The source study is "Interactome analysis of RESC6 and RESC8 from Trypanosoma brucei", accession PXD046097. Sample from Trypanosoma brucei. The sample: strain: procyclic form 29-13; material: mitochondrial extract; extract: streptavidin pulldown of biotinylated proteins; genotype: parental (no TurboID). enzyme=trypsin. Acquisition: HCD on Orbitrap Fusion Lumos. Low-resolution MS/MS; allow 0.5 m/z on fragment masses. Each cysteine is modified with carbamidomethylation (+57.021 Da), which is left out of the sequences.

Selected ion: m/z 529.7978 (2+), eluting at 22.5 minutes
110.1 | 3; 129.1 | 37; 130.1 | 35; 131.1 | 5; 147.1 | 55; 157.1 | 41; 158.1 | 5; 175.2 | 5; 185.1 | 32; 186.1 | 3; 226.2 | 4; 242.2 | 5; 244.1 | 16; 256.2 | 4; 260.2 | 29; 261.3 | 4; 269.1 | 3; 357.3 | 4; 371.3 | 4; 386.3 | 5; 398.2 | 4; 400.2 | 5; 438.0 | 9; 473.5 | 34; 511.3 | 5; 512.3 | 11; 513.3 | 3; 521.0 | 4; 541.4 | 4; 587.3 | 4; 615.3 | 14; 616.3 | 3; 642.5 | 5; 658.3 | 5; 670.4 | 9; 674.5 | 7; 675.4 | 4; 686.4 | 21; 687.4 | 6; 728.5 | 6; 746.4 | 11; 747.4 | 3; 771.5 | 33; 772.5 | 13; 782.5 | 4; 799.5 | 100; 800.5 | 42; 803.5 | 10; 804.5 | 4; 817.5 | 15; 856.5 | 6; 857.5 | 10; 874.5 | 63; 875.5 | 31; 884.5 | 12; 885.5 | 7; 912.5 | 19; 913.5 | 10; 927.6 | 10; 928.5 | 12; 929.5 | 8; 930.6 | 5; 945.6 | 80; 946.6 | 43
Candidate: IAAEREELK (0.50); or IAAEREEIK (0.50)
Peak annotations, assuming the first:
y(1): 147.1
y(2): 260.2
y(5): 674.5
y(6): 803.5
y(7): 874.5
y(7)++: 438.0
y(8): 945.6
y(8)++: 473.5
b(2): 185.1
b(3): 256.2
b(5): 541.4
b(6): 670.4
b(7): 799.5
b(8): 912.5
y(1)-H2O: 129.1
y(2)-H2O: 242.2
y(3)-H2O: 371.3
y(7)-H2O: 856.5
y(7)-NH3: 857.5
y(8)-H2O: 927.6
y(8)-NH3: 928.5
b(7)-NH3: 782.5
a(2): 157.1
a(4): 357.3
a(6): 642.5
a(8): 884.5
prec-H2O++: 521.0
b(7) isotope: 800.5
y(6) isotope: 804.5
y(7) isotope: 875.5
b(8) isotope: 913.5
y(8)-NH3 isotope: 929.5
y(8) isotope: 946.6